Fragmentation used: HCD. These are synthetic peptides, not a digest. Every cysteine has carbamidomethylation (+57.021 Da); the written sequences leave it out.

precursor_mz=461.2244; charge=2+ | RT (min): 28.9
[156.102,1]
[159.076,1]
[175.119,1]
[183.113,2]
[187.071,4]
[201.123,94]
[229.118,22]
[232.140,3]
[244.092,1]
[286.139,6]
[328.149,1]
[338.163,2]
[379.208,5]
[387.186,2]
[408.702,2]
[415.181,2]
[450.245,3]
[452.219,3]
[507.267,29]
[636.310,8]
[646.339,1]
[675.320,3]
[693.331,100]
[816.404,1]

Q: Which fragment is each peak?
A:
  175.119 y1 +R
  232.140 y2 +G
  379.208 y3 +F
  450.245 y4 +A
  507.267 y5 +G
  636.310 y6 +E
  693.331 y7 +G
  229.118 b2 +DI
  286.139 b3 +G
  415.181 b4 +E
  675.320 y7-H2O
  338.163 y7-H2O^2+
  201.123 a2
  387.186 a4
  452.219 prec-H2O^2+
  159.076 int GE-CO
  187.071 int GE
  244.092 int GEG

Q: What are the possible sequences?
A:
* DIGEGAFGR | secure

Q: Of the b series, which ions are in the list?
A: b2, b3 and b4.

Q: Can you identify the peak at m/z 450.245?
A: Ion: y4. m/z: 450.245. Corresponds to the last 4 residues (AFGR), charge 1+.